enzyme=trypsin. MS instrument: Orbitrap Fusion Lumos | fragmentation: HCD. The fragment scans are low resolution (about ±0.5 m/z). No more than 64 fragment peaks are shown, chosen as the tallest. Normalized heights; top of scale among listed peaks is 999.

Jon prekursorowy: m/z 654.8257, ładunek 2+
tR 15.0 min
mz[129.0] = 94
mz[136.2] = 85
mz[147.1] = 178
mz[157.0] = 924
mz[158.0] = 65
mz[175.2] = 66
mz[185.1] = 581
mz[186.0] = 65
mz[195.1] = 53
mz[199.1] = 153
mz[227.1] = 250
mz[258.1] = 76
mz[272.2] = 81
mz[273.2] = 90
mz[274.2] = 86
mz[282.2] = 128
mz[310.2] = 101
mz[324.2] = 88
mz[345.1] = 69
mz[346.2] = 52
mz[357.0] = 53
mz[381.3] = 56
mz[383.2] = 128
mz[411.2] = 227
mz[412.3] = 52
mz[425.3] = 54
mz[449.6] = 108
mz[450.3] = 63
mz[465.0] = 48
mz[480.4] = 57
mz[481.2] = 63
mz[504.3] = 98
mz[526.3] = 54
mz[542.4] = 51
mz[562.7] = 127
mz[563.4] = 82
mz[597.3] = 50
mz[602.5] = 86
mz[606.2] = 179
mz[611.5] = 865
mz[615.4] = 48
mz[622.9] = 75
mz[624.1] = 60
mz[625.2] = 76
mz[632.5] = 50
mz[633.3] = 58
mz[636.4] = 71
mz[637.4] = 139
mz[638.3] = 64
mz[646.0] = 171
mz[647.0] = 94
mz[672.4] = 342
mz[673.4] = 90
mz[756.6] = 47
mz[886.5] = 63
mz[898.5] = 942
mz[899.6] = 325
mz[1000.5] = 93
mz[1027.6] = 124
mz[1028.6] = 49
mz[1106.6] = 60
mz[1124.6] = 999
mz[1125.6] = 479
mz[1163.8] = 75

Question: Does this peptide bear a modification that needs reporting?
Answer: None to report.

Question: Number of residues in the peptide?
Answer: 13 amino acid residues.

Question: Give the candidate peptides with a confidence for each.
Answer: SPPEPEPAGTAQK
Confidence: 99%

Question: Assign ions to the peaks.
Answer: 147.1 y1, 157.0 a2, 185.1 b2, 258.1 y2-NH3, 282.2 b3, 346.2 y3, 383.2 a4, 411.2 b4, 412.3 b4 M+1, 449.6 y9++, 480.4 a5, 504.3 y5, 562.7 y11++, 602.5 y12-H2O++, 611.5 y12++, 637.4 b6, 638.3 b6 M+1, 646.0 parent-H2O++, 672.4 y7, 673.4 y7 M+1, 898.5 y9, 899.6 y9 M+1, 1027.6 y10, 1028.6 y10 M+1, 1106.6 y11-H2O, 1124.6 y11, 1125.6 y11 M+1

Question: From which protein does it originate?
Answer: Breast carcinoma-amplified sequence 1 homolog (Bcas1, Q80YN3), residues 525 to 537.